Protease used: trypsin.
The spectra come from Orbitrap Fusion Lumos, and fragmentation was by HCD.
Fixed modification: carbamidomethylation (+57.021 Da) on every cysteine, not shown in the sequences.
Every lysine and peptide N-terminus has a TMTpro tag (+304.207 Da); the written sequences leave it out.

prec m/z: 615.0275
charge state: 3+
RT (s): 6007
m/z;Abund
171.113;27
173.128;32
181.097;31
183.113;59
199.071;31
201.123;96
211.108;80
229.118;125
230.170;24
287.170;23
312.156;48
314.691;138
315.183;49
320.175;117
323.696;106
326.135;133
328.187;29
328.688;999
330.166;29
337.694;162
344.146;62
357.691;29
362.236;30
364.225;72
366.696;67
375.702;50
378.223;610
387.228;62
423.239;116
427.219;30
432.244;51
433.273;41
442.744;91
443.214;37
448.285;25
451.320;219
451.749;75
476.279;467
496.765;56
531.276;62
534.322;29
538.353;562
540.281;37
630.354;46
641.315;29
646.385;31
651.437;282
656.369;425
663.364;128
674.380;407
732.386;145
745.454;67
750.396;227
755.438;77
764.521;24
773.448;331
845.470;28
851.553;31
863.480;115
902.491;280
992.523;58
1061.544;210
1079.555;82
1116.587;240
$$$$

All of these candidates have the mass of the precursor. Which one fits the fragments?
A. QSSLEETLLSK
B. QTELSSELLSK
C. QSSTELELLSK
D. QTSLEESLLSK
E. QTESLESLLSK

Answer: E
b and y ion matches: 6 for A, 9 for B, 6 for C, 10 for D and 12 for E.

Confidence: very strong
Annotation: y2 at 538.353, y3 at 651.437, b4 at 750.396, y1 at 451.320, b7-18 at 1061.544, b4-18 at 732.386, b3 at 663.364, b5 at 863.480, b7 at 1079.555, b6 at 992.523, internal-ESL-18 at 312.156, b1 at 433.273, y5 at 851.553, internal-ESL at 330.166, b2 at 534.322, b5-18 at 845.470, y4 at 764.521